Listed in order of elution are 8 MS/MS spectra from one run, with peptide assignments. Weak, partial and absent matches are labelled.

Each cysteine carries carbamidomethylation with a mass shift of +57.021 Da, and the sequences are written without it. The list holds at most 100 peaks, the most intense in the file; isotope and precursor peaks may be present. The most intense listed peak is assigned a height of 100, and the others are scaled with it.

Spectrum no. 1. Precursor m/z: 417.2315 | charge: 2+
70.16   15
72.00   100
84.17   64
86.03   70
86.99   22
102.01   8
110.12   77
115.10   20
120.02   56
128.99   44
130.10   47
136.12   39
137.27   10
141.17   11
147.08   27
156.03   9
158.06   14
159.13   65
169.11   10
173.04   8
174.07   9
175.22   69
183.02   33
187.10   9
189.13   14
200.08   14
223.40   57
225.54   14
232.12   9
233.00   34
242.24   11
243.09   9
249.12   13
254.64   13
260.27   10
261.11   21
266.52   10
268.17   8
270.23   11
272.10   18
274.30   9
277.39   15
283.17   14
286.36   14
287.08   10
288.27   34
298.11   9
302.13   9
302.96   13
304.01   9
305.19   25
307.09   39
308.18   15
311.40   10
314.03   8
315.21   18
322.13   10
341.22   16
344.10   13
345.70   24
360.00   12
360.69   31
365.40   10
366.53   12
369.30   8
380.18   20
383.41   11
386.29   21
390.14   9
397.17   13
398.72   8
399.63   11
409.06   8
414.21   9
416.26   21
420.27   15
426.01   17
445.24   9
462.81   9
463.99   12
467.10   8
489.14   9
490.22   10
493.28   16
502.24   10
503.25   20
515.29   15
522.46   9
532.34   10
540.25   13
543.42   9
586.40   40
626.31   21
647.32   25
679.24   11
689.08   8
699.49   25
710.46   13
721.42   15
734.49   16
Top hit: no reliable match

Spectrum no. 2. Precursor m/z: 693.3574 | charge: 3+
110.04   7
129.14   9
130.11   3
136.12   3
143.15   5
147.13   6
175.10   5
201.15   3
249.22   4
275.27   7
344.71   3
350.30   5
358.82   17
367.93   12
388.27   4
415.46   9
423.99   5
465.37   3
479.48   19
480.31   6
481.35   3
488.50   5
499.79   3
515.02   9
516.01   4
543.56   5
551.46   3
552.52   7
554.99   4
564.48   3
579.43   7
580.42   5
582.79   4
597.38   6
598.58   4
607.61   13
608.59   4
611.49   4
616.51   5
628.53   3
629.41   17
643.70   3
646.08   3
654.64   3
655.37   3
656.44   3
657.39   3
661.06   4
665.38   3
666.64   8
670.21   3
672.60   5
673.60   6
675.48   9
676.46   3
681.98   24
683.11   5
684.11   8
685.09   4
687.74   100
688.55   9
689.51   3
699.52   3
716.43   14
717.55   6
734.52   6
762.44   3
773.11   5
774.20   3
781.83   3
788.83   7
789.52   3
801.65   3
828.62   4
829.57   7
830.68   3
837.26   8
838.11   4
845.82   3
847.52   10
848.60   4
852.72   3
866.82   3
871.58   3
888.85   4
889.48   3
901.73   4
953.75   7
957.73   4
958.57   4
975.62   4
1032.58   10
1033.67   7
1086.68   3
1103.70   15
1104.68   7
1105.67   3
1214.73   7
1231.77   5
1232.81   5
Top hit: M[Oxidation]ISDEALAKKQMHQYIR
Chance of being right: 0.55
Could also be: VTDPTDFAQGCQVTAVLKK (0.15)
Another sequence also explains some of the peaks.
Assignments (top candidate):
687.74  precursor-H2O³⁺
681.98  b(12)²⁺
479.48  b(9)-H2O²⁺
358.82  y(5)²⁺
1103.70  y(8) or b(10)
716.43  y(5)
607.61  b(11)-H2O²⁺ or y(9)-H2O²⁺
847.52  y(6) or b(8)
415.46  b(8)-H2O²⁺
579.43  y(4)
717.55  y(5) isotope
136.12  imm(Y)

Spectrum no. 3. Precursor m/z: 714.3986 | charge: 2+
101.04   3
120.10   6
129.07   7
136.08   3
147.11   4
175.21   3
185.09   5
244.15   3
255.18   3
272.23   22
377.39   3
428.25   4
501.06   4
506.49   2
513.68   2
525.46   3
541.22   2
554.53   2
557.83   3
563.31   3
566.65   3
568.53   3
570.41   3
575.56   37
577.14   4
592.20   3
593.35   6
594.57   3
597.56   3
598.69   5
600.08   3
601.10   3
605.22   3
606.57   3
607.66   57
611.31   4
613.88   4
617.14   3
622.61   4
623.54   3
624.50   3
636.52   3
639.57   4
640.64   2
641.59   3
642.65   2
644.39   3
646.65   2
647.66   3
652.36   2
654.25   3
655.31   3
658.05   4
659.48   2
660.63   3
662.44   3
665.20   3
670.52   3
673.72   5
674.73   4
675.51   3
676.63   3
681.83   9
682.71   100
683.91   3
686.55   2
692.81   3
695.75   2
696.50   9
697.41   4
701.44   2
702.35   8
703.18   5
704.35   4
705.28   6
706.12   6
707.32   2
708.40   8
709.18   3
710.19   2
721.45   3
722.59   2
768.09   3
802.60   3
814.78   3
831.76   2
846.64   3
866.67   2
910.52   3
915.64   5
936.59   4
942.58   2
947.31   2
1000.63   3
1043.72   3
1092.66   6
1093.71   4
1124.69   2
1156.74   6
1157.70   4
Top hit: unidentified

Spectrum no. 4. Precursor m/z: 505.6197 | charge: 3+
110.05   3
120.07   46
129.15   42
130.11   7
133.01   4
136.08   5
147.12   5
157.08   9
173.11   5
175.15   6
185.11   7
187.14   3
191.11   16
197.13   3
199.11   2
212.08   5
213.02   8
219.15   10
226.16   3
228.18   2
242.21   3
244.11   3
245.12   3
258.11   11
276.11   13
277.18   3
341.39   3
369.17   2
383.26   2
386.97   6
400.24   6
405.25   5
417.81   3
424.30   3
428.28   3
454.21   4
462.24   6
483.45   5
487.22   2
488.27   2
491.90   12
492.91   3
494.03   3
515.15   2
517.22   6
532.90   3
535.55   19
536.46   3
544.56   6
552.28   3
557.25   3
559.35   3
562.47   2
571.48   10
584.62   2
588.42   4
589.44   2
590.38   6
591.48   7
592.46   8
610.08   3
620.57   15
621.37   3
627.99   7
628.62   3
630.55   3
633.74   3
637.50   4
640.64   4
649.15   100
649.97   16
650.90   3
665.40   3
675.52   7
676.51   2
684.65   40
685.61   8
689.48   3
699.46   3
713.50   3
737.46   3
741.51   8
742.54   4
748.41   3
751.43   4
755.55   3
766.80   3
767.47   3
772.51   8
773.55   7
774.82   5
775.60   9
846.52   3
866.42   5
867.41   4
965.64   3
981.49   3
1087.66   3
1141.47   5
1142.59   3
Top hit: FAGGLSPLGRPSSLR
Chance of being right: 0.99
Could also be: nothing close
Calculated monoisotopic mass: 1513.8365 Da | Precursor error: +0.5 ppm | Order not fixed by the main ion series: G4-L5, P7-L8, G9-R10, S12-L14
Assignments:
649.15  y(13)²⁺
120.07  imm(F)
684.65  y(14)²⁺
535.55  y(10)²⁺
191.11  a(2)
620.57  y(12)²⁺
276.11  b(3)
491.90  y(9)²⁺
258.11  b(3)-H2O
219.15  b(2)
157.08  y(1)-H2O
772.51  y(7)
462.24  y(4)
175.15  y(1)
559.35  y(5)

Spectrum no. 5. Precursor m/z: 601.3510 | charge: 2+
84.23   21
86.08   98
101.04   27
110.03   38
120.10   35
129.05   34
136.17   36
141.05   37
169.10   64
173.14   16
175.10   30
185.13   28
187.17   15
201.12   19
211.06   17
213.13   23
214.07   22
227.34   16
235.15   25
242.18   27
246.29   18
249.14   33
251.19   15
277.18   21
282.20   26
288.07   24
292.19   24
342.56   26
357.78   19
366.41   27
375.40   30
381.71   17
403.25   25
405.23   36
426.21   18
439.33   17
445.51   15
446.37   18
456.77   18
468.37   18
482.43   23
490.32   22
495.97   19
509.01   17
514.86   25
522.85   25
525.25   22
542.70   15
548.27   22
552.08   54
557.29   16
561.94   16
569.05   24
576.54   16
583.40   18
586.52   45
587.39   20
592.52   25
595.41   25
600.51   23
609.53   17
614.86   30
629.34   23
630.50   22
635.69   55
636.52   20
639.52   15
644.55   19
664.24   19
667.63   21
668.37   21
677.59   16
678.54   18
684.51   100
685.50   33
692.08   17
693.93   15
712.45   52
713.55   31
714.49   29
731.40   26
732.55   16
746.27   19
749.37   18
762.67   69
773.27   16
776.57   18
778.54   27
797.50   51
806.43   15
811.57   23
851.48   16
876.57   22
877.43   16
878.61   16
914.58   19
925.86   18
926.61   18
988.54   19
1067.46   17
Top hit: IYQLPALANAK
Chance of being right: 0.30
Could also be: nothing close
Assignments:
684.51  y(7)
797.50  y(8)
136.17  imm(Y)
405.23  b(3)
129.05  y(1)-H2O
685.50  y(7) isotope
249.14  a(2)
592.52  precursor-H2O²⁺
403.25  y(4)
490.32  a(4)
277.18  b(2)
668.37  b(6)-H2O
201.12  y(2)-NH3

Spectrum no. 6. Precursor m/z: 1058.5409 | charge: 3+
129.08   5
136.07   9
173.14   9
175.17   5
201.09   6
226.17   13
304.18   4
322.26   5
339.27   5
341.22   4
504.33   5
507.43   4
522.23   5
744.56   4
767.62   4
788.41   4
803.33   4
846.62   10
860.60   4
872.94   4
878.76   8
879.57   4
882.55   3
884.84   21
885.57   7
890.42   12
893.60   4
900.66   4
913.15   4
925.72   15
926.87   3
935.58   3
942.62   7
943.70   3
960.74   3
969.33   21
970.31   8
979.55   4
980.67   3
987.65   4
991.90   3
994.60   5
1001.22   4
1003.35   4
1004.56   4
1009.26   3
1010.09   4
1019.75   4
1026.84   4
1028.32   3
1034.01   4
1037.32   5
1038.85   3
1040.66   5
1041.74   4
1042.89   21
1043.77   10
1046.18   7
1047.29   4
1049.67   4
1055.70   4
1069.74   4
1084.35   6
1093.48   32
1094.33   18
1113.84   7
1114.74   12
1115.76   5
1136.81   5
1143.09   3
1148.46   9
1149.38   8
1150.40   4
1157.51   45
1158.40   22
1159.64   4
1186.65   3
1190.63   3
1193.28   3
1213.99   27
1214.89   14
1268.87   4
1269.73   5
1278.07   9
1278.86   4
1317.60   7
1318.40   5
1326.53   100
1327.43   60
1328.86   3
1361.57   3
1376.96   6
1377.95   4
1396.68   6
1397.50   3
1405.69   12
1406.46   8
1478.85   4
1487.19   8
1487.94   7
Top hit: not identified

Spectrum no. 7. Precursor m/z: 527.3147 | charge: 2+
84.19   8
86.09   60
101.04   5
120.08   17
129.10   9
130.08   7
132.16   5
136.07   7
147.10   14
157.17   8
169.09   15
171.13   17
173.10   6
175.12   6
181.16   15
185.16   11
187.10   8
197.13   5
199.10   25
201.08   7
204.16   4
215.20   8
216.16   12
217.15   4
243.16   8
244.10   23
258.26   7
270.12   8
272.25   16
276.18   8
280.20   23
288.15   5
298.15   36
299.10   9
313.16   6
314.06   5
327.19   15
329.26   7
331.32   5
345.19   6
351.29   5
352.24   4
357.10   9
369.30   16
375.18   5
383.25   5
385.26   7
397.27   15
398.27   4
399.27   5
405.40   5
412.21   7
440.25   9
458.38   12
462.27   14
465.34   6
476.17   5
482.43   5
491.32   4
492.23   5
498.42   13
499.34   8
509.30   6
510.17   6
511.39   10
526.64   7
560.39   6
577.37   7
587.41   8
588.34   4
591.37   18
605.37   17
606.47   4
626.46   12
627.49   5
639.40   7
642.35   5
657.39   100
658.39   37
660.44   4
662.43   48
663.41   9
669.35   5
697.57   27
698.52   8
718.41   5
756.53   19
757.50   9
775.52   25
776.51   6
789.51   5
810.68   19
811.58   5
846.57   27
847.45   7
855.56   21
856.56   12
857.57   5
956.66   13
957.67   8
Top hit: unassigned

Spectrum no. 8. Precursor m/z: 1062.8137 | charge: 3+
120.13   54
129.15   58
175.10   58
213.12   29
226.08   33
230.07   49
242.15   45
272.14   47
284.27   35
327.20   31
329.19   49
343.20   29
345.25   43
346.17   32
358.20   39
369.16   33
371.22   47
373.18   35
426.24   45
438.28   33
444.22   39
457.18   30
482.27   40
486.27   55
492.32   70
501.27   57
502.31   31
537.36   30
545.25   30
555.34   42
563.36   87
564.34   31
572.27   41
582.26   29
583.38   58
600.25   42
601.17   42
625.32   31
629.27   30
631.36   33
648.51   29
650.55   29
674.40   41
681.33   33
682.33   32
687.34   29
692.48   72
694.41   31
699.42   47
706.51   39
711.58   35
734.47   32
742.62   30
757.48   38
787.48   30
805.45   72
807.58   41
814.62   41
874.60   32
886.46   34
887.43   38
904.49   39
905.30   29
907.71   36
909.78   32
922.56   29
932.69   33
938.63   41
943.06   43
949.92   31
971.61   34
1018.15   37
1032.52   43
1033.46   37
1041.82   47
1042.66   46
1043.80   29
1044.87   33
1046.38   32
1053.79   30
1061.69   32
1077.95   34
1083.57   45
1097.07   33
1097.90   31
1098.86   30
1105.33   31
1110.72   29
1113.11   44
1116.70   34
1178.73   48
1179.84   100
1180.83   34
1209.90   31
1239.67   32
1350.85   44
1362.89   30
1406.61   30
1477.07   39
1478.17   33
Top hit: unassigned

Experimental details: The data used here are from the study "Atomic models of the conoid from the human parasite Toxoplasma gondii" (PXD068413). The analysed material came from Toxoplasma gondii. The digesting enzyme was trypsin. Mass spectrometer used: Orbitrap Eclipse. Fragment tolerance: 0.5 m/z.